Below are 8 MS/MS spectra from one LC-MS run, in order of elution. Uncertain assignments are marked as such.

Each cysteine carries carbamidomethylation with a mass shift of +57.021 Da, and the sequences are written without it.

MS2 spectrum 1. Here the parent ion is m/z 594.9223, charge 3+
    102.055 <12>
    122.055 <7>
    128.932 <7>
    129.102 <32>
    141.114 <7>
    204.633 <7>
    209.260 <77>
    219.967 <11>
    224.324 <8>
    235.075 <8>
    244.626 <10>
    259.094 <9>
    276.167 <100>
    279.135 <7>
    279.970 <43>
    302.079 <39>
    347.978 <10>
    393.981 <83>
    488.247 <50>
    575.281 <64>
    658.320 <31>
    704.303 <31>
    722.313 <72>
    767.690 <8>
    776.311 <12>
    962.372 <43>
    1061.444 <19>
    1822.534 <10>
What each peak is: y2+ 276.167; y6+ 722.313; y5+ 575.281; y4+ 488.247; b8+ 962.372; y6-H2O+ 704.303; b9+ 1061.444; b6+ 776.311; Imm-E 102.055; y4++ 244.626; internal EE 259.094; internal M[Oxidation]S 235.075; y5-H2O++ 279.135
Shortlist:
* KMEEEEEGVM[Oxidation]SPDTR (confidence 90%)
Mods: oxidation on M10
Formula: C70H115N19O31S2
Monoisotopic mass: 1781.7448 Da
Mass error: +0.2 ppm
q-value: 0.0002
Order taken from the database: K1-E6, E7-G8, P12-D13, T14-R15

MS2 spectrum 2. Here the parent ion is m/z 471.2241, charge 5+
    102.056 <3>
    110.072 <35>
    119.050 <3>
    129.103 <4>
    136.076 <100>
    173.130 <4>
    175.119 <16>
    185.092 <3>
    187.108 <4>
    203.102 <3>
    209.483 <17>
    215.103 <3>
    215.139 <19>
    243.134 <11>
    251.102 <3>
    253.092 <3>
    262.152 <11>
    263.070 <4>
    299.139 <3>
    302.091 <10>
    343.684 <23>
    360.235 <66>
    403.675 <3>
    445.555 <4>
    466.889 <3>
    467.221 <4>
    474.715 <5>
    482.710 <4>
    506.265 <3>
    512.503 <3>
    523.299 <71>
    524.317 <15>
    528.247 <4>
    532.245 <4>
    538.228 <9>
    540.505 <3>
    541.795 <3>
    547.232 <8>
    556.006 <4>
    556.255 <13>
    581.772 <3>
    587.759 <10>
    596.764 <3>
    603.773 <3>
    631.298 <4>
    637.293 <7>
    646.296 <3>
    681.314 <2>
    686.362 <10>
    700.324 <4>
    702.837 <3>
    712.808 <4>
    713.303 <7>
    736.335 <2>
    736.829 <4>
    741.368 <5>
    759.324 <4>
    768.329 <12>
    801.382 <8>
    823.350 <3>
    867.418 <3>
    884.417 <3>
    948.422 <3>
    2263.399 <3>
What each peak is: Imm-Y 136.076; y4+ 523.299; y3+ 360.235; Imm-H 110.072; y5++ 343.684; a2+ 215.139; y1+ 175.119; b15+++ 556.255; b2+ 243.134; y4++ 262.152; y5+ 686.362; y6+ 801.382; y7++ 474.715; internal M[Oxidation]D 263.070; internal DV-CO 187.108; y10++ 631.298; y11+++ M+1 467.221; y7+ 948.422; y11+++ 466.889; internal HD 253.092; b8-H2O+ 823.350; b13++ 702.837; b11++ 603.773; Imm-E 102.056; internal DV 215.103
Shortlist:
* IETGHSDTIHDVVM[Oxidation]DYYGKR (confidence 99%)
Mods: oxidation on M14
Formula: C101H154N28O35S
Monoisotopic mass: 2351.0852 Da
Mass error: -0.5 ppm
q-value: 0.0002
Order taken from the database: I1-E2, T3-I9, G18-K19

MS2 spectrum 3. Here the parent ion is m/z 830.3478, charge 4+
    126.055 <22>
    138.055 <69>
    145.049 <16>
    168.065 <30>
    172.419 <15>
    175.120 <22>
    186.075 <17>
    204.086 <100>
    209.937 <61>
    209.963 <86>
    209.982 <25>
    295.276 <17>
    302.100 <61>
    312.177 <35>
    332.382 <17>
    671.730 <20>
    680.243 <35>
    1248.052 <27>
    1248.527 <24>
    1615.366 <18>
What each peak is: no assignments
Shortlist: not identified

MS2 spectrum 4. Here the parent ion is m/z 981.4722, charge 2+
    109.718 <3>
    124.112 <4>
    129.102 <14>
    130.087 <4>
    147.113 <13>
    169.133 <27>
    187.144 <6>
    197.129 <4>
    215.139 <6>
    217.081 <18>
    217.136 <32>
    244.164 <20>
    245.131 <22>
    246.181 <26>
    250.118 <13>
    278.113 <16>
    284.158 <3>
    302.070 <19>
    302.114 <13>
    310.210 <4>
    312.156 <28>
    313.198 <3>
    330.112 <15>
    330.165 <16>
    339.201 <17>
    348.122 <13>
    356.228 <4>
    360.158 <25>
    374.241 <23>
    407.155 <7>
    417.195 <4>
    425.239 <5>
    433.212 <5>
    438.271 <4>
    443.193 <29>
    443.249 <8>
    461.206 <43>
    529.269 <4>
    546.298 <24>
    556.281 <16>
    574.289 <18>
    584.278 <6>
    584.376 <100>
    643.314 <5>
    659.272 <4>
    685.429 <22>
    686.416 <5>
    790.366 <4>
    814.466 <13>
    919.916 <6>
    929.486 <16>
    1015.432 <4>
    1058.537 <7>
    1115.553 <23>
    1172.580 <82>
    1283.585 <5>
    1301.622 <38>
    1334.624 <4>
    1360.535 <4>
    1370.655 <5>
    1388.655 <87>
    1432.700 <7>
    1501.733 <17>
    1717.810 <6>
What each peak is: y5+ 584.376; y13+ 1388.655; y11+ 1172.580; b4+ 461.206; y12+ 1301.622; a2+ 217.136; b4-H2O+ 443.193; internal DTL-H2O 312.156; y2+ 246.181; b3+ 360.158; a5+ 546.298; y3+ 374.241; y10+ 1115.553; b2+ 245.131; y6+ 685.429; internal DT 217.081; b5+ 574.289; internal PLQ 339.201; y14+ 1501.733; b5-H2O+ 556.281; y8+ 929.486; internal DTL 330.165; internal MDT-H2O 330.112; y1-H2O+ 129.102; internal MDT 348.122; y1+ 147.113; y7+ 814.466; y9+ 1058.537; internal TL 215.139; y16+ 1717.810; internal TL-CO 187.144; b6-H2O+ 643.314; a4+ 433.212; internal TL-H2O 197.129; y3-H2O+ 356.228; internal PLQV 438.271; internal DTLS 417.195; y1-NH3+ 130.087; b7+ 790.366; b10-H2O+ 1015.432
Shortlist:
* LMDTLSEGGEDETPLQVK (confidence 99%)
Mods: none
Formula: C82H136N20O33S
Monoisotopic mass: 1960.9299 Da
Mass error: -0.0 ppm
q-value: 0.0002
Order taken from the database: L1-M2, P14-L15

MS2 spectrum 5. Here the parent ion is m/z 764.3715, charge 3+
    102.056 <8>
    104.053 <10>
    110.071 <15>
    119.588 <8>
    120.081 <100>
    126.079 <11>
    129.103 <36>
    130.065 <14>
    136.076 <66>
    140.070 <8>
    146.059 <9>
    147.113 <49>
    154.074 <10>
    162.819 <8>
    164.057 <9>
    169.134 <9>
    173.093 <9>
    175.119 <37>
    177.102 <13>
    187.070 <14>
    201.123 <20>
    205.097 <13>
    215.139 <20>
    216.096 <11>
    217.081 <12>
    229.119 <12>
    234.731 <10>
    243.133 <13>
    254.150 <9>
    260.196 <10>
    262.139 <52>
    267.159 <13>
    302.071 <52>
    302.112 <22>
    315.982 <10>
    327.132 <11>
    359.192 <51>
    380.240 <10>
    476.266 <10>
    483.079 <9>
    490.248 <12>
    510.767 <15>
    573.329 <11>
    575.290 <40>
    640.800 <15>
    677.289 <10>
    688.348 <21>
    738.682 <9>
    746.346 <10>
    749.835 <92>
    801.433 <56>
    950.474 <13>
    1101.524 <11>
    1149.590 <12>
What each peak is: no assignments
Shortlist: not identified

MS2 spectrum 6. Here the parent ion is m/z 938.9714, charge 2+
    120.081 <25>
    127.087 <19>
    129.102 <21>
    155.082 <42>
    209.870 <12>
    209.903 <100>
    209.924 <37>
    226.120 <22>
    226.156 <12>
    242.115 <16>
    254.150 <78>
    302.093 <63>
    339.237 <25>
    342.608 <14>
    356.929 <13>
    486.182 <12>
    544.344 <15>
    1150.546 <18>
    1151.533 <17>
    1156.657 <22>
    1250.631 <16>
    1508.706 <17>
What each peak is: no assignments
Shortlist: unidentified

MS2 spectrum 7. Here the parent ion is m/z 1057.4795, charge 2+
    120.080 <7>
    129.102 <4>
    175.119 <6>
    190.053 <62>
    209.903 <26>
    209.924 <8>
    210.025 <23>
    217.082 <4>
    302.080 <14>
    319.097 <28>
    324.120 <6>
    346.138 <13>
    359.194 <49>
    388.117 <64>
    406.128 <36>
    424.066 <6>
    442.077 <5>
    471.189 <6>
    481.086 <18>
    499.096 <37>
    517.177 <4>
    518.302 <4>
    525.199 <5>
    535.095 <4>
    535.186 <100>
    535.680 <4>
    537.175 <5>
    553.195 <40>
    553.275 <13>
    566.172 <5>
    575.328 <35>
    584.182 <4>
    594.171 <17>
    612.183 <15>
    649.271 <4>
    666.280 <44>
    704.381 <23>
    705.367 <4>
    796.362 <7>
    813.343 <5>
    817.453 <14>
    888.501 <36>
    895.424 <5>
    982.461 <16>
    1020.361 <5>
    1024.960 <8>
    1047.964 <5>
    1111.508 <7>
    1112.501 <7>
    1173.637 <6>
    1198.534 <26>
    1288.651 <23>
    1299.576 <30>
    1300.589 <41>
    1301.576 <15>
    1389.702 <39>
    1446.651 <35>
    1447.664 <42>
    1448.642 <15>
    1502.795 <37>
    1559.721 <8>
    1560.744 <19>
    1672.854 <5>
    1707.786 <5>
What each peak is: no assignments
Shortlist: unidentified

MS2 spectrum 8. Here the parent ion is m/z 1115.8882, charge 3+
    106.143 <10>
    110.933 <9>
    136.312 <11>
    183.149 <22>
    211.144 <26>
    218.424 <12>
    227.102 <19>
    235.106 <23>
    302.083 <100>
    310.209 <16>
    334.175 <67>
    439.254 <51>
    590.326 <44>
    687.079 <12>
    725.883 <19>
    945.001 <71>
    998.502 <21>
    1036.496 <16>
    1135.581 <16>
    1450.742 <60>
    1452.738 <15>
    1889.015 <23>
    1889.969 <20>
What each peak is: no assignments
Shortlist: not identified

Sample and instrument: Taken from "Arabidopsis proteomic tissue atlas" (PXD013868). The sample was prepared from Arabidopsis thaliana. Experimental condition: strain: Columbia-0; genotype: wild type. The sample was digested using trypsin. MS instrument: Q Exactive HF | fragmentation: HCD.